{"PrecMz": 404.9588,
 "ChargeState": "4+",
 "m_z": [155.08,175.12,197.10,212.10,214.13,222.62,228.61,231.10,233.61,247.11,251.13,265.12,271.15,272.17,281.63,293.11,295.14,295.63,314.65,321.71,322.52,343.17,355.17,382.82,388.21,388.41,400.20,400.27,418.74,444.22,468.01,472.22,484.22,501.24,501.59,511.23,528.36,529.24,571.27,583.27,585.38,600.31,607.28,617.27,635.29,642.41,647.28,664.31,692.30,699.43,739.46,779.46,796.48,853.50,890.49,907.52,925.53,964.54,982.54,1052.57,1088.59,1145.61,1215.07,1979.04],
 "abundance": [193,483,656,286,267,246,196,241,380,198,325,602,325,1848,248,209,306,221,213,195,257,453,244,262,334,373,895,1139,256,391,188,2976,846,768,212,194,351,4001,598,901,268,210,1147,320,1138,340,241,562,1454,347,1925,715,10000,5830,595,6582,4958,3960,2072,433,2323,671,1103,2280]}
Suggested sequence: (cam)-GREEYEGPNKKPR, likely; GRE(cam)EYEGPNKKPR, unlikely; GREE(cam)YEGPNKKPR, unlikely
Protein match: Splicing factor, proline- and glutamine-rich (SFPQ, P23246)
Measured neutral mass: 1615.806 Da
Peak assignments under the best match:
GP internal 155.08
y1 175.12
PN internal 212.10
b4++ 265.12
b2 271.15
y2 272.17
EY internal 293.11
y5++ 321.71
b3 400.20
y3 400.27
a4 501.24
y12+++ 501.59
b4-H2O 511.23
y4 528.36
b4 529.24
y10-H2O++ 600.31
y5 642.41
a5 664.31
b5 692.30
y6 739.46
y7-NH3 779.46
y7 796.48
y8-H2O 907.52
y8 925.53
y9 1088.59

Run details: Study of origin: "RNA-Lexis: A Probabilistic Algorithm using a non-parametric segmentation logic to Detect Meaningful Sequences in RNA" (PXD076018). The sample was taken from Homo sapiens. Proteolysis: trypsin. The peptides were measured on Orbitrap Exploris 480. Where isotope peaks gave a fragment's charge, it was converted to its singly charged m/z.